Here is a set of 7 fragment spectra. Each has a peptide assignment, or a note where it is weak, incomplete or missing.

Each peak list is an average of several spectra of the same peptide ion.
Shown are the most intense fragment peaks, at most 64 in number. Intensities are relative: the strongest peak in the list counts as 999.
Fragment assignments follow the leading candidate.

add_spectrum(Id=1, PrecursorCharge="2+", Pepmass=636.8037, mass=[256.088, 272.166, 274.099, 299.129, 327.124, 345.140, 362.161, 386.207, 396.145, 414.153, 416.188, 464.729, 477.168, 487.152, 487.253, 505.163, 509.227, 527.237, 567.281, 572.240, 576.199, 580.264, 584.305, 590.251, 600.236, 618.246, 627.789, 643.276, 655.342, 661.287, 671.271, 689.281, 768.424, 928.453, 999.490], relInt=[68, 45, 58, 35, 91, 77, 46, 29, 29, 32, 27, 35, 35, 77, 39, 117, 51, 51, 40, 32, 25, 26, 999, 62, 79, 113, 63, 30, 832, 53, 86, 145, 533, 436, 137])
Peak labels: y2 +PR = 272.17, y3 +N = 386.21, y4 +T = 487.25, y5 +P = 584.31, y6 +A = 655.34, y7 +L = 768.42, y8 +C[+57.0215] = 928.45, y8++ = 464.73, y9 +A = 999.49, b3 +N[+0.9840]GT = 274.10, b5 +AC[+57.0215] = 505.16, b6 +L = 618.25, b7 +A = 689.28, y5-NH3 = 567.28, b3-H2O = 256.09, b4-H2O = 327.12, b5-H2O = 487.15, b6-H2O = 600.24, b7-H2O = 671.27, a5 = 477.17, a6 = 590.25, a7 = 661.29, p-H2O++ = 627.79, int. AC[+57.0215]LA = 416.19
Suggested sequence: N[+0.9840]GTAC[+57.0215]LAPTNPR
Estimated probability: 99%
Alternative assignments: none in contention
Calculated monoisotopic mass: 1271.5928 Da
Share of listed intensity explained: 91%

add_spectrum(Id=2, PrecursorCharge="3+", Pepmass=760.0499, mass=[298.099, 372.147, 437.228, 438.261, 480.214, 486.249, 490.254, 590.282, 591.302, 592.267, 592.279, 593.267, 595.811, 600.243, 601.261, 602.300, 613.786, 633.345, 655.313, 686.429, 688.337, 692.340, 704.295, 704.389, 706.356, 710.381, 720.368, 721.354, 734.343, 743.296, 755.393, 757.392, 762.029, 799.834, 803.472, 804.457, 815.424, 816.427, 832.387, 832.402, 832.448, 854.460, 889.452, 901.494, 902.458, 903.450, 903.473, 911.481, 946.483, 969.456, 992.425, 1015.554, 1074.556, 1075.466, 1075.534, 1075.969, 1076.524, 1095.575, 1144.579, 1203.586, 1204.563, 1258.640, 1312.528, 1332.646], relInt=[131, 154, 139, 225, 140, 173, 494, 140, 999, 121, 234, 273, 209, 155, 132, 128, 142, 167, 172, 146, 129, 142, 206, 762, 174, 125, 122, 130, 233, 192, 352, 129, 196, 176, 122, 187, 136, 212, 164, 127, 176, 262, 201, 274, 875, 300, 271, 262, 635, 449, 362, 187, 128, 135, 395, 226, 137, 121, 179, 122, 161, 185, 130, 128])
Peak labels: y4 = 490.25, y5 +T = 591.30, y6 +L = 704.39, y7 +Q = 832.45, y8 +G = 889.45, y9 +G = 946.48, y10 +E = 1075.53, y11 +E = 1204.56, y18++ = 969.46, b5 = 438.26, b8 +PGY = 755.39, b9 +V = 854.46, b10 +G = 911.48, b11 +Y = 1074.56, b12 +E = 1203.59, b13 +E = 1332.65, y7-NH3 = 815.42, y13-NH3++ = 704.30, int. EGGQ = 372.15, y10 13C = 1076.52
Suggested sequence: LVGAPPGYVGYEEGGQLTESVR
Estimated probability: 99%
Alternative assignments: none in contention
Calculated monoisotopic mass: 2277.1277 Da
Share of listed intensity explained: 43%

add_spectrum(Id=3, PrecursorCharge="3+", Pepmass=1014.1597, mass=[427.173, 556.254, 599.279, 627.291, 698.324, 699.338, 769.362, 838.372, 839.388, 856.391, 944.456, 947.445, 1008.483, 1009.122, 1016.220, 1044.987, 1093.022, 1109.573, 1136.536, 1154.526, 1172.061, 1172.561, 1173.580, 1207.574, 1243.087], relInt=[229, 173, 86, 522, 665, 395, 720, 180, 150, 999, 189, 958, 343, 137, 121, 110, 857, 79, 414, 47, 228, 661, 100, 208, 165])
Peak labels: y20++ = 944.46, y23++ +PAE = 1093.02, y24++ +S = 1136.54, y25++ +A = 1172.06, y26++ +A = 1207.57, y27++ +A = 1243.09, y30+++ +PEE = 947.45, b5 = 556.25, b6 +A = 627.29, b7 +A = 698.32, b8 +A = 769.36, b9 +S = 856.39, int. PEEA = 427.17, b7 13C = 699.34
Suggested sequence: LSPEEAAASPAEPGAATGTSHGWLSGFVSGAK
Estimated probability: 60%
Alternative assignments: none in contention

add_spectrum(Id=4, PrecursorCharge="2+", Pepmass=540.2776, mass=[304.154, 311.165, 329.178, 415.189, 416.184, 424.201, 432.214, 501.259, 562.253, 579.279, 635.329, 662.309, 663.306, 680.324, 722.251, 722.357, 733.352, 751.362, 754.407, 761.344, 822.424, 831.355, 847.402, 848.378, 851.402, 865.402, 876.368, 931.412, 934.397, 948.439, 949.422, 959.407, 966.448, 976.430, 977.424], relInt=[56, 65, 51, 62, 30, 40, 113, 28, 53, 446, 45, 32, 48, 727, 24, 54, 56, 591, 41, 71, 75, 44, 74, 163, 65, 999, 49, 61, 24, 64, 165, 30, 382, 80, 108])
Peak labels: y2 +ER = 304.15, y3 +Q = 432.21, y4 +F = 579.28, y5 +T = 680.32, y6 +A = 751.36, y7 +N = 865.40, y8 +T = 966.45, b3 +LTN = 329.18, b5 +AT = 501.26, y3-NH3 = 415.19, y4-NH3 = 562.25, y5-H2O = 662.31, y6-H2O = 733.35, y7-NH3 = 848.38, y7-H2O++ = 424.20, y8-H2O = 948.44, y8-NH3 = 949.42, b3-H2O = 311.17
Suggested sequence: LTNATFQER
Estimated probability: 99%
Alternative assignments: none in contention
Calculated monoisotopic mass: 1078.5407 Da
Share of listed intensity explained: 82%

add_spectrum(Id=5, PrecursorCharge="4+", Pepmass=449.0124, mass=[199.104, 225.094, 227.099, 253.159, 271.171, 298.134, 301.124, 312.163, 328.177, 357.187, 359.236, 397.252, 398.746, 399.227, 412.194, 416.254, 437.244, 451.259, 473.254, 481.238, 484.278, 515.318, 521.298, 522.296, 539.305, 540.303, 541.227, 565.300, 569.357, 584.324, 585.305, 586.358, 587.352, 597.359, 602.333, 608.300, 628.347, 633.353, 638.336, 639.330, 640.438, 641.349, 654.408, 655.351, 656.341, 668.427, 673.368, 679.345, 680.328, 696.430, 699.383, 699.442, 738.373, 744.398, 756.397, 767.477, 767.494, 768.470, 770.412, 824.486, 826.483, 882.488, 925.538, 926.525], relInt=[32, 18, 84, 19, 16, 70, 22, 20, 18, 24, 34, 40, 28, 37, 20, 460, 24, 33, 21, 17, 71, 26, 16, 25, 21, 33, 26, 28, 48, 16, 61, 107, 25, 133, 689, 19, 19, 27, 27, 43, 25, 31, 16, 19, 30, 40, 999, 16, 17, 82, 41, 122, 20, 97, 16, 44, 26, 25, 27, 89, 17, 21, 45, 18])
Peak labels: y3 +HIK = 397.25, y4 +S = 484.28, y5 +L = 597.36, y6 +V = 696.43, y7 +A = 767.48, y8 +G = 824.49, y9 +T = 925.54, b6 = 585.31, b14++ = 655.35, b8-NH3 = 738.37, b12-H2O++ = 540.30, y7 13C = 768.47
Suggested sequence: NTGSKPVALTGAVLSHIK
Estimated probability: 90%
Alternative assignments: none in contention
Calculated monoisotopic mass: 1792.0207 Da
Share of listed intensity explained: 15%

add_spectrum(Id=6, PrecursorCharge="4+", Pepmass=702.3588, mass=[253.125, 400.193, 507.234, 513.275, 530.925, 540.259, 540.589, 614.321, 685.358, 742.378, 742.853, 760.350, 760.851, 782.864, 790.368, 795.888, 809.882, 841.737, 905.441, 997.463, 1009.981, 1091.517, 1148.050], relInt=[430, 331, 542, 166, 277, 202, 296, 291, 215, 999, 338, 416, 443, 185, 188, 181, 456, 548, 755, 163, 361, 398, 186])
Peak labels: y2 +PH = 253.13, y3 +F = 400.19, y4 +I = 513.28, y5 +T = 614.32, y6 +A = 685.36, y7 +G = 742.38, y8 +Y = 905.44, y19++ = 1009.98, y20++ +Y = 1091.52, y21++ +I = 1148.05, y23+++ +PM = 841.74
Suggested sequence: LGIPMIYGIDAVHGHNNVYGATIFPH
Estimated probability: 90%
Alternative assignments: none in contention
Calculated monoisotopic mass: 2805.4061 Da
Share of listed intensity explained: 56%

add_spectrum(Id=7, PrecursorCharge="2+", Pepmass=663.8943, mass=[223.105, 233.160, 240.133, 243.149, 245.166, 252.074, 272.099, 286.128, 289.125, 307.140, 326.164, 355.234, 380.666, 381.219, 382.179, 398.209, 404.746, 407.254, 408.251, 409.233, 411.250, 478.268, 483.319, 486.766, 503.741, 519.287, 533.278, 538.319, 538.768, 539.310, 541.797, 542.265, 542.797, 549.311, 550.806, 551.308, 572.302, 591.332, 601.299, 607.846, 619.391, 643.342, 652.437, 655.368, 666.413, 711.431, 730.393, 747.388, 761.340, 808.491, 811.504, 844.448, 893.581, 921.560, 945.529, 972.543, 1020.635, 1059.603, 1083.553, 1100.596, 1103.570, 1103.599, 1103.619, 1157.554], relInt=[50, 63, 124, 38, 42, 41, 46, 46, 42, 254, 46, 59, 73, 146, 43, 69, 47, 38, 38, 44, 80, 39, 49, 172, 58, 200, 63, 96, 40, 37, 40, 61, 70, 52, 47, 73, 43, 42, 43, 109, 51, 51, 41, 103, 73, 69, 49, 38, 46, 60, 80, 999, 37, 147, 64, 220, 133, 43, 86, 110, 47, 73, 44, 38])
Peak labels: y2 +C[+57.0215]K = 307.14, y4 +LV = 519.29, y6 +LD = 747.39, y7 +P = 844.45, y8 +K = 972.54, y8++ = 486.77, y9 +Q = 1100.60, y9++ = 550.81, b3 +LLQ = 355.23, b4 +K = 483.32, b7 +PLD = 808.49, b7++ = 404.75, b8 +L = 921.56, b9 +V = 1020.64, y2-H2O = 289.13, y8-NH3++ = 478.27, y9-NH3 = 1083.55, y9-H2O++ = 541.80, a8 = 893.58, p-NH3++ = 655.37, int. PLD = 326.16, int. PLDLV = 538.32
Suggested sequence: LLQKPLDLVC[+57.0215]K
Estimated probability: 99%
Alternative assignments: none in contention
Calculated monoisotopic mass: 1325.7741 Da
Share of listed intensity explained: 55%

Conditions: The sample derives from Zea mays. Fragment ions were generated by CID.